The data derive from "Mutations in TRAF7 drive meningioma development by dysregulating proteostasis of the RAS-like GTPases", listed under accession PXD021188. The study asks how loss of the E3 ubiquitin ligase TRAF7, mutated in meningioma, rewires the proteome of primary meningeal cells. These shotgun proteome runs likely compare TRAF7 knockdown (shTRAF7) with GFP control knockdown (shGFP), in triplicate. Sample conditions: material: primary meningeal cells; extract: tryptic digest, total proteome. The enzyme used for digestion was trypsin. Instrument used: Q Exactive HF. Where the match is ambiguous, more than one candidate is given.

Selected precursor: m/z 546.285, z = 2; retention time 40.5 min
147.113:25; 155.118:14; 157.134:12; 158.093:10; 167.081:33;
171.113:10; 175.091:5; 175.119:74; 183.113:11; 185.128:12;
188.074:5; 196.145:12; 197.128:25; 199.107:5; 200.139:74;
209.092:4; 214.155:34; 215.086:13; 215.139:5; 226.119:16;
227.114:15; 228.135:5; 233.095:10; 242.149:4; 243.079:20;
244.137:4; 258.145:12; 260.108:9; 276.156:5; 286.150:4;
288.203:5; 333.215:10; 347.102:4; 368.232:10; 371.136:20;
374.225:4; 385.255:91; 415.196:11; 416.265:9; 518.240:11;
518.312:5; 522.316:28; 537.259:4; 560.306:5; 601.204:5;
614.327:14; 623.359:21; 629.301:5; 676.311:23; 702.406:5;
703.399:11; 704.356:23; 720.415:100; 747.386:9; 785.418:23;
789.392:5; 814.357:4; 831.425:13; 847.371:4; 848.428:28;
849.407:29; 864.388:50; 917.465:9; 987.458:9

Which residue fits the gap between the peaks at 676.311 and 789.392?
gap=113.081; residue=leucine or isoleucine (L/I); residue mass=113.084

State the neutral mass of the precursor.
1090.555 Da, from (m/z − 1.00728) × 2.

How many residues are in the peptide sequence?
It contains 9 residues.

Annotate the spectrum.
y1-NH3 158.093, y1 175.119, b2-NH3 227.114, b2 244.137, y2-NH3 286.150, y3 416.265, b6 676.311, y6 747.386, b7 789.392, y7 848.428, b8 917.465

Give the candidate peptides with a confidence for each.
SRTAMELQR (prob. 0.98)